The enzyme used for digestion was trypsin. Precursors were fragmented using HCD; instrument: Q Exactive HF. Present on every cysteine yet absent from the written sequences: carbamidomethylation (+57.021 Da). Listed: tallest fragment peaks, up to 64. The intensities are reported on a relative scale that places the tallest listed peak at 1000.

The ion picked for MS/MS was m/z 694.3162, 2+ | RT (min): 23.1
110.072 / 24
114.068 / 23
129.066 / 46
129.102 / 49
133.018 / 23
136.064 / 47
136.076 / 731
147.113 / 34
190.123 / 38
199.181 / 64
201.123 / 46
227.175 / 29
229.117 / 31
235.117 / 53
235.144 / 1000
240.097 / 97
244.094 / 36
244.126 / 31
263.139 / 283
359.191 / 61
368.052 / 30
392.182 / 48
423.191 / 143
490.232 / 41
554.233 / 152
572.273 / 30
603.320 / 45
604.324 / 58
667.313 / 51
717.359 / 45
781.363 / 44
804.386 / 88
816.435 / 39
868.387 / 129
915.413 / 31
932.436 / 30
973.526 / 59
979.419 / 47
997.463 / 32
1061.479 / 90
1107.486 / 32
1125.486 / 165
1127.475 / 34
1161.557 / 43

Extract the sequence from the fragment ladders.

The precursor's neutral mass is 1386.618 Da, given m/z 694.3162 and charge 2+.

y ladder (C-terminus first), start = water + proton (19.018):
y1 147.113: +128.095 = K
y3 423.191: +276.078 = perhaps E + M(+15.99) (order unknown)
y4 554.233: +131.042 = M
y5 667.313: +113.080 = L/I
y6 781.363: +114.050 = N
y7 868.387: +87.024 = S
y9 1125.486: +257.099 = perhaps A + W, or C(+57.02) + P, or E + Q (order unknown)
Difference between MH+ and the last y ion: 262.14 = perhaps V + Y (order unknown)

b-ion series, N-terminus onward, starting at 1.007 (a proton):
b2 263.139: +262.132 = perhaps V + Y (order unknown)
b3 392.182: +129.043 = E

Between the cleavages of b 392.182 and y 868.387, by the precursor mass: 128.06 = Q

Result: [262.132 Da]EQSNLM[276.078 Da]K, incomplete where a mass is shown. L is written for L/I.

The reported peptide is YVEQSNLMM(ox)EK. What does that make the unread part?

Gap 262.132 -> YV (262.132)
Gap 276.078 -> M(ox)E (276.078)
Total: 1386.616 Da calculated, 1386.618 Da from the precursor.

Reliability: 0.98
Identified fragments: 147.113 y1, 423.191 y3, 554.233 y4, 667.313 y5, 781.363 y6, 868.387 y7, 1125.486 y9, 263.139 b2, 392.182 b3, 129.102 y1-18, 359.191 y3-64, 490.232 y4-64, 603.320 y5-64, 717.359 y6-64, 804.386 y7-64, 979.419 y8-17, 1107.486 y9-18, 235.144 a2, 201.123 internal-VE-28, 229.117 internal-VE, 136.076 imm Y